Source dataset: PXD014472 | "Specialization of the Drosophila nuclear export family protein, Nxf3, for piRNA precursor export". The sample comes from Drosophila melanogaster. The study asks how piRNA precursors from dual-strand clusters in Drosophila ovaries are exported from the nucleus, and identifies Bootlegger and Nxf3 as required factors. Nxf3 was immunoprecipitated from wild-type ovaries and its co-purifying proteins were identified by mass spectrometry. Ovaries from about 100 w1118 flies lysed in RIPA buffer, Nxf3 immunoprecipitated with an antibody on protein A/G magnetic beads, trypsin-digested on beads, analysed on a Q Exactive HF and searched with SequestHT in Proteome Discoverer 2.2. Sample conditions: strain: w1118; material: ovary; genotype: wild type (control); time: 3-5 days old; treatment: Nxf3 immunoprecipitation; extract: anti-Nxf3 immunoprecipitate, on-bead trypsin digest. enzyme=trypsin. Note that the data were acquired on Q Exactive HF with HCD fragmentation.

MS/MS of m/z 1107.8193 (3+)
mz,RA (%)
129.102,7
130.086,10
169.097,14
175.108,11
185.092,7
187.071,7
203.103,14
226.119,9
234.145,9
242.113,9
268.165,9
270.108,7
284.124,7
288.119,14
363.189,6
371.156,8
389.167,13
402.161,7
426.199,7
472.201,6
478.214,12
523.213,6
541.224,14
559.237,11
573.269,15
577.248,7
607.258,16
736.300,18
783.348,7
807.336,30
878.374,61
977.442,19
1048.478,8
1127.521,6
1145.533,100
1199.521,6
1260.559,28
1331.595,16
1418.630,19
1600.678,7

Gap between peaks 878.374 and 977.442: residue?
The gap is 99.068, which matches valine (V), residue mass 99.068.

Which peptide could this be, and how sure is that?
TTGETSPQAEKEDSANEQSADPAVAAEEDESK
Chance of being right: 0.99
Other possibilities: none found

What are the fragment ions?
129.102 [y(1)-H2O] | 130.086 [y(1)-NH3] | 169.097 [int(PA)] | 175.108 [a(2)] | 185.092 [b(2)-H2O] | 187.071 [int(GE)] | 203.103 [b(2)] | 226.119 [int(PQ)] | 234.145 [y(2)] | 242.113 [b(3)-H2O] | 268.165 [int(PAV)] | 270.108 [int(TGE-H2O)] | 284.124 [int(ADP)] | 288.119 [int(TGE)] | 363.189 [y(3)] | 371.156 [b(4)-H2O] | 389.167 [b(4)] | 402.161 [int(SANE)] | 426.199 [int(PQAE)] | 472.201 [b(5)-H2O] | 478.214 [y(4)] | 559.237 [b(6)-H2O] | 573.269 [y(11)^2] | 577.248 [b(6)] | 607.258 [y(5)] | 736.300 [y(6)] | 807.336 [y(7)] | 878.374 [y(8)] | 977.442 [y(9)] | 1048.478 [y(10)] | 1127.521 [y(11)-H2O] | 1145.533 [y(11)] | 1260.559 [y(12)] | 1331.595 [y(13)] | 1418.630 [y(14)]